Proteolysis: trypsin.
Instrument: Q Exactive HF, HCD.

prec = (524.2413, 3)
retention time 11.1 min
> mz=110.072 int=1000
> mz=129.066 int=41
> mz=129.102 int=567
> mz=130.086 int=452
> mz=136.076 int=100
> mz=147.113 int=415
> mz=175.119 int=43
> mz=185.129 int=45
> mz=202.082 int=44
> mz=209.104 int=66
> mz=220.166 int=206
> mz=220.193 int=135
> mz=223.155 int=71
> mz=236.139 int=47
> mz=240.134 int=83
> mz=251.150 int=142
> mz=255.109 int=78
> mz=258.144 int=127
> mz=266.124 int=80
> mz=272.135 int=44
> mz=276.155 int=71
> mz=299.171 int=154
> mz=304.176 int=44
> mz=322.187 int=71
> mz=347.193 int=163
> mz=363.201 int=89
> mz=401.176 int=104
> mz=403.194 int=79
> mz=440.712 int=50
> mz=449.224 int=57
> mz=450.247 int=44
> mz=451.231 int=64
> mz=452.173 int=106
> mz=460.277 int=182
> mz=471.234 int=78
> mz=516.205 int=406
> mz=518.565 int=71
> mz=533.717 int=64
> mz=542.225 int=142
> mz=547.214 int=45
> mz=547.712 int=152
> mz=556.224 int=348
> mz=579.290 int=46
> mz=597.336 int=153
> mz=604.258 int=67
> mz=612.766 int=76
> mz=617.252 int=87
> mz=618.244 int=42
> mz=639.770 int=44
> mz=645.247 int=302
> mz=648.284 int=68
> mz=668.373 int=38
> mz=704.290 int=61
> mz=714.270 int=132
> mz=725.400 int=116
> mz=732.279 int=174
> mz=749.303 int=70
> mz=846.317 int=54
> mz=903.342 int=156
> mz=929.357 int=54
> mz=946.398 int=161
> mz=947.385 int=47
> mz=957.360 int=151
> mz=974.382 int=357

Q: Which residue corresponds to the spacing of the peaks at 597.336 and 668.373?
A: The step is 71.037; alanine (A) has residue mass 71.037 and matches it.

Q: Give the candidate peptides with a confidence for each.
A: DREDESNGAHLAEK
Assignment confidence: near certain

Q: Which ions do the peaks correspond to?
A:
* 147.113 = y1
* 276.155 = y2
* 347.193 = y3
* 460.277 = y4
* 597.336 = y5
* 299.171 = y5(2+)
* 668.373 = y6
* 725.400 = y7
* 363.201 = y7(2+)
* 272.135 = b2
* 401.176 = b3
* 516.205 = b4
* 645.247 = b5
* 732.279 = b6
* 846.317 = b7
* 903.342 = b8
* 452.173 = b8(2+)
* 974.382 = b9
* 556.224 = b10(2+)
* 612.766 = b11(2+)
* 648.284 = b12(2+)
* 129.102 = y1-H2O
* 130.086 = y1-NH3
* 258.144 = y2-H2O
* 255.109 = b2-NH3
* 714.270 = b6-H2O
* 957.360 = b9-NH3
* 547.214 = b10-H2O(2+)
* 547.712 = b10-NH3(2+)
* 604.258 = b11-NH3(2+)
* 639.770 = b12-NH3(2+)
* 704.290 = b13-NH3(2+)
* 617.252 = a5
* 518.565 = precursor-NH3(3+)
* 129.066 = int(GA)
* 185.129 = int(LA)
* 202.082 = int(SN)
* 209.104 = int(AH)
* 223.155 = int(HL-CO)
* 251.150 = int(HL)
* 266.124 = int(GAH)
* 322.187 = int(AHL)
* 451.231 = int(HLAE)
* 110.072 = imm(H)

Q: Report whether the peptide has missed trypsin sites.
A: Missed after R2; count 1.

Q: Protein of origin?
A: COPI associated protein (PF3D7_1409400, Q8IM01), residues 13 to 26.

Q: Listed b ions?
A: b2, b3, b4, b5, b6, b7, b8, b9, b10, b11 and b12.

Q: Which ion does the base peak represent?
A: At m/z 110.072 the ion is imm(H), which denotes the immonium ion of histidine.